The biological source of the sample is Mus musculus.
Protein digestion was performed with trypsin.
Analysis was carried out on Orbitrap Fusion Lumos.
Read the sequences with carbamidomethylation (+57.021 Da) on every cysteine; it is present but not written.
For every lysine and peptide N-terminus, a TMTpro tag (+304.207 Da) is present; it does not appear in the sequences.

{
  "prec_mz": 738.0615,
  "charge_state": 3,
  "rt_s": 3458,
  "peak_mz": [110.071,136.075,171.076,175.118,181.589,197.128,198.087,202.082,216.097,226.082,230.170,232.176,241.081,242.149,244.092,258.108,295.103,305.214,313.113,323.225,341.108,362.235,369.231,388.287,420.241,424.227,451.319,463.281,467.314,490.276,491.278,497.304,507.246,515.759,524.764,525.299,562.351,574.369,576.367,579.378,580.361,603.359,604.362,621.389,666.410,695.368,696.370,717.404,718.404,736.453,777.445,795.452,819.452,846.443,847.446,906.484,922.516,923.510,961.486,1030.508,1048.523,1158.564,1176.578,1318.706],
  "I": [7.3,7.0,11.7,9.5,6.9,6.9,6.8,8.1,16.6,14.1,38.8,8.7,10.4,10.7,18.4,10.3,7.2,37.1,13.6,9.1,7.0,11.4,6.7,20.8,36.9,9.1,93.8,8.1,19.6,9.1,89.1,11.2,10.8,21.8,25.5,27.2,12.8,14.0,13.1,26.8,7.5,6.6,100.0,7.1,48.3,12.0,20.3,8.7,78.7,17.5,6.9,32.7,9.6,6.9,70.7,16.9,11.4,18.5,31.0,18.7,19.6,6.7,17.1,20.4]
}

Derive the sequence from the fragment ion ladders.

The 3+ precursor ion, m/z 738.0615, has neutral mass 2211.163 Da.

The y series is read from the C-terminus and starts from water plus a proton (19.018):
y1 451.319: +432.301 = K(+304.21)
y2 579.378: +128.059 = Q
y3 666.410: +87.032 = S
y4 795.452: +129.042 = E
y5 923.510: +128.058 = Q
Beyond the last y ion, up to the whole peptide (MH+): 1288.66 = a stretch that the mass alone does not identify

Here is the b series, read from the N-terminus and starting from a proton (1.007):
b1 420.241: +419.234 = D with the terminal +304.21
b2 491.278: +71.037 = A
b3 604.362: +113.084 = L/I
b4 718.404: +114.042 = N
b5 847.446: +129.042 = E
b6 961.486: +114.040 = N
b7 1048.523: +87.037 = S
b8 1176.578: +128.055 = Q

b 1176.578 plus y 923.510 differs from the neutral mass plus two protons by 113.09 = L/I

The matched peptide is DALNENSQLQESQK, calculated mass 2211.163 Da. The masses do not tell L from I, so that choice is not read from the ladders.

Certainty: 99%
Ion assignments:
m/z 198.087: internal SQ-H2O
m/z 202.082: internal NS
m/z 216.097: internal SQ
m/z 226.082: internal NE-H2O
m/z 242.149: internal QL
m/z 244.092: internal NE
m/z 258.108: internal QE
m/z 305.214: cleaved tag
m/z 420.241: b1
m/z 451.319: y1
m/z 463.281: a2
m/z 491.278: b2
m/z 562.351: y2-NH3
m/z 576.367: a3
m/z 579.378: y2
m/z 604.362: b3
m/z 666.410: y3
m/z 718.404: b4
m/z 777.445: y4-H2O
m/z 795.452: y4
m/z 819.452: a5
m/z 847.446: b5
m/z 906.484: y5-NH3
m/z 923.510: y5
m/z 961.486: b6
m/z 1030.508: b7-H2O
m/z 1048.523: b7
m/z 1158.564: b8-H2O
m/z 1176.578: b8